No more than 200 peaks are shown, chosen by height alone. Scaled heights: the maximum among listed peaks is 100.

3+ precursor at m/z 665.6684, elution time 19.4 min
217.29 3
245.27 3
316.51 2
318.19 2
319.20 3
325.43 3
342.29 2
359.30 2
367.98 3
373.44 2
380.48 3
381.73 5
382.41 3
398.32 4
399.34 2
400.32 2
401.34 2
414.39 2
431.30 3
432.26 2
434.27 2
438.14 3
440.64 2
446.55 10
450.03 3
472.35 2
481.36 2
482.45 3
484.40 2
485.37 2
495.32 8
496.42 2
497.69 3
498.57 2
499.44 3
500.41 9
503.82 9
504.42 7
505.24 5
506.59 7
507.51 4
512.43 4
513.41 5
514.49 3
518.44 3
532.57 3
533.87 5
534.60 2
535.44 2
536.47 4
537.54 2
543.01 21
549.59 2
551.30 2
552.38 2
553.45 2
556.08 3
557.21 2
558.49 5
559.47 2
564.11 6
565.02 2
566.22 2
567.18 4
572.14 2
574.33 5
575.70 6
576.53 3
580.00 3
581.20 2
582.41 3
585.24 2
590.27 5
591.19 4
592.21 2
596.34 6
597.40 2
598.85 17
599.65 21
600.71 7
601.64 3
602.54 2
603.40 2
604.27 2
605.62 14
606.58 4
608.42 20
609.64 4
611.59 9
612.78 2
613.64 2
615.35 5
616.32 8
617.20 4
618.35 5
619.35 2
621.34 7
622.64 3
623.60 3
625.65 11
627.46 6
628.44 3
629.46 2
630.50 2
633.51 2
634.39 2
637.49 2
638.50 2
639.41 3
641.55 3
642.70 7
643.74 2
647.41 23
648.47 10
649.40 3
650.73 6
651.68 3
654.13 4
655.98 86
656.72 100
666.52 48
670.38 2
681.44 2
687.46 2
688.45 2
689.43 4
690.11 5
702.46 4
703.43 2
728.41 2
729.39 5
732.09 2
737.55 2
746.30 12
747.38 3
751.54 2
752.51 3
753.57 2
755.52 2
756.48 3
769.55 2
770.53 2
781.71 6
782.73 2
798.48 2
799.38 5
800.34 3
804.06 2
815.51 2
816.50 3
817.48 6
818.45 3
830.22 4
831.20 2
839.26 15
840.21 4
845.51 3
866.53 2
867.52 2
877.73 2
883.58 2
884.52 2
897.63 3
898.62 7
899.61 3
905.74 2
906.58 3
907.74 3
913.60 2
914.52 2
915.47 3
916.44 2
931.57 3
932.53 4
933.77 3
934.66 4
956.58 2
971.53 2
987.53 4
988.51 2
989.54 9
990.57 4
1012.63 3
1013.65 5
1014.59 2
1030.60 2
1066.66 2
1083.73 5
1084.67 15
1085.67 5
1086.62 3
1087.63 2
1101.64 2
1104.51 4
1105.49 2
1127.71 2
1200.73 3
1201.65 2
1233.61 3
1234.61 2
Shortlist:
1. KIRHNIEDGSVQLADHY - 99%
PTMs: none
Intensity explained: 15%
Backbone bonds with an ion: 11 of 16
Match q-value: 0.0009
Source protein: Green fluorescent protein (GFP, P42212)
Protein positions: 166-182
Protein's organism: Aequorea victoria
Measured neutral mass: 1993.983 Da
Fragment ions:
319.20 → y_2
398.32 → b_3
446.55 → b_7 2+
503.82 → b_8 2+
535.44 → b_4
605.62 → b_16 3+
608.42 → y_11-H2O 2+
616.32 → b_11-H2O 2+
618.35 → y_5
619.35 → y_5 M+1
625.65 → b_11 2+
746.30 → y_6
747.38 → y_6 M+1
839.26 → b_15 2+
845.51 → y_7
932.53 → y_8
989.54 → y_9
990.57 → y_9 M+1
1104.51 → y_10
1105.49 → y_10 M+1
1233.61 → y_11
1234.61 → y_11 M+1

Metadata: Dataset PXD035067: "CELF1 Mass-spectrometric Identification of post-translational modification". Origin (species): Homo sapiens. The study asks how phosphorylation controls the stability of the RNA-binding protein CELF1 during epithelial-to-mesenchymal transition of breast epithelial cells. GFP-tagged CELF1 was expressed in MCF-10A cells treated with TGF-beta and the proteasome inhibitor MG-132, pulled down with GFP-trap, gel-purified and digested separately with trypsin or chymotrypsin to map post-translational modification sites. Recorded for this sample: strain: MCF-10A; material: cells, GFP-CELF1 immunoprecipitate gel band; genotype: overexpression of GFP-tagged wild-type CELF1; extract: chymotrypsin digest. The protease here was chymotrypsin. Run on Orbitrap Fusion Lumos, fragmented with CID. Expect fragment mass errors of up to 0.5 m/z.